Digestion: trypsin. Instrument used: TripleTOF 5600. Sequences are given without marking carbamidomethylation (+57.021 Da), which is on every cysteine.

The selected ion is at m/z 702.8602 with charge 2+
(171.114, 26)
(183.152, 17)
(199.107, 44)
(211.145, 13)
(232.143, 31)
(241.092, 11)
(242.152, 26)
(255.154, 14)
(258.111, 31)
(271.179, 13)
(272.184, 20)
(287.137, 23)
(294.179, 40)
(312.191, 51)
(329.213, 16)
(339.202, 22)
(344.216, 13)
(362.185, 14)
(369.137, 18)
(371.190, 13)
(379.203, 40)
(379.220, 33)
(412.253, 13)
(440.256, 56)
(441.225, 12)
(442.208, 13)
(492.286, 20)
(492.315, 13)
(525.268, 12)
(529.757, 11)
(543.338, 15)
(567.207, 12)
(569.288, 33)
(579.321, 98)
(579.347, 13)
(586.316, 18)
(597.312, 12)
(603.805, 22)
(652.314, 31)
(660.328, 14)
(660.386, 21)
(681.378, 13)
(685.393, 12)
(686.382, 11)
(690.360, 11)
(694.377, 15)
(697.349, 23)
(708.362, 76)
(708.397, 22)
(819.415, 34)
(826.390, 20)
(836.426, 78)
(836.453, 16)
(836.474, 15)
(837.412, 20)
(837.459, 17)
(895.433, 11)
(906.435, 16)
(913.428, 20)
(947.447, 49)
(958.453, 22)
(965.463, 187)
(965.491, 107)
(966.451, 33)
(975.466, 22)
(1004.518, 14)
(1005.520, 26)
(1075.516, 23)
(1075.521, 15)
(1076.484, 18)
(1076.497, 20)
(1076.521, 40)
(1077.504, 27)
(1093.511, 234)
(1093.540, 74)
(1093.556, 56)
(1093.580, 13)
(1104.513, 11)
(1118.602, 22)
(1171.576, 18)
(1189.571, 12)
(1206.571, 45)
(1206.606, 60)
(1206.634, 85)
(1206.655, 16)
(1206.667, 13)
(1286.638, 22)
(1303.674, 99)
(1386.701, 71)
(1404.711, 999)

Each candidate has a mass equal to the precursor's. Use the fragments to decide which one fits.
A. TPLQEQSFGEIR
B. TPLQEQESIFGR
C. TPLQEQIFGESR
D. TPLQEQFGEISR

(B)

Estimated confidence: 0.99
Peak identities: 171.114 = a2, 199.107 = b2, 232.143 = y2, 294.179 = b3-H2O, 312.191 = b3, 339.202 = internal PLQ, 362.185 = y3-NH3, 371.190 = internal LQE, 379.203 = y3, 412.253 = a4, 440.256 = b4, 492.286 = y4, 569.288 = b5, 579.321 = y5, 603.805 = y10^2, 690.360 = y6-H2O, 697.349 = b6, 708.362 = y6, 819.415 = y7-NH3, 826.390 = b7, 836.426 = y7, 913.428 = b8, 947.447 = y8-H2O, 965.463 = y8, 1075.516 = y9-H2O, 1076.497 = y9-NH3, 1093.540 = y9, 1189.571 = y10-NH3, 1206.606 = y10, 1286.638 = y11-NH3, 1303.674 = y11, 1404.711 = precursor